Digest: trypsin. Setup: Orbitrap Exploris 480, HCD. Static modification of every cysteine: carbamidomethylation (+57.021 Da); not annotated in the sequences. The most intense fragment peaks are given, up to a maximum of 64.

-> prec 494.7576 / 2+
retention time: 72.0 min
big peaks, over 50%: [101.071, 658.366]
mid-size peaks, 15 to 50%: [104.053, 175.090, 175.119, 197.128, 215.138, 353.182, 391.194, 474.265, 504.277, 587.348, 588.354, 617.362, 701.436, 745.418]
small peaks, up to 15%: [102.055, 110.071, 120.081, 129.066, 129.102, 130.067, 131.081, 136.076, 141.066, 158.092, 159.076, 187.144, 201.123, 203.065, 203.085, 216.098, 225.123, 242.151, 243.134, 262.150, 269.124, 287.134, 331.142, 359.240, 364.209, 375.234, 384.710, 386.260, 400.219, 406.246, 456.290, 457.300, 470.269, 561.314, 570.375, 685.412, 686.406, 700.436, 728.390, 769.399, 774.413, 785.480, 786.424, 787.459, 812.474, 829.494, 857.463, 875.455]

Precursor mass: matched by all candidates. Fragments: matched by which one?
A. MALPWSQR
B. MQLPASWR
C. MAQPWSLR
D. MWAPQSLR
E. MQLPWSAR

Option C, MAQPWSLR.

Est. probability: 99%
Fragment annotation: Imm-Q (101.071) | y5 (658.366) | Imm-M (104.053) | y1 (175.119) | a2 (175.090) | y7 (857.463) | y6 (786.424) | b2 (203.085) | b3 (331.142) | y6-H2O^2+ (384.710) | y3 (375.234) | y4 (561.314) | y6-NH3 (769.399) | y1-NH3 (158.092)
Probably co-isolated: ASQLIDLAR, charge 2, m/z 493.79; its peaks: b2 (159.076) | b3 (287.134) | y3 (359.240) | b4 (400.219) | y4 (474.265) | y5 (587.348) | y6 (700.436)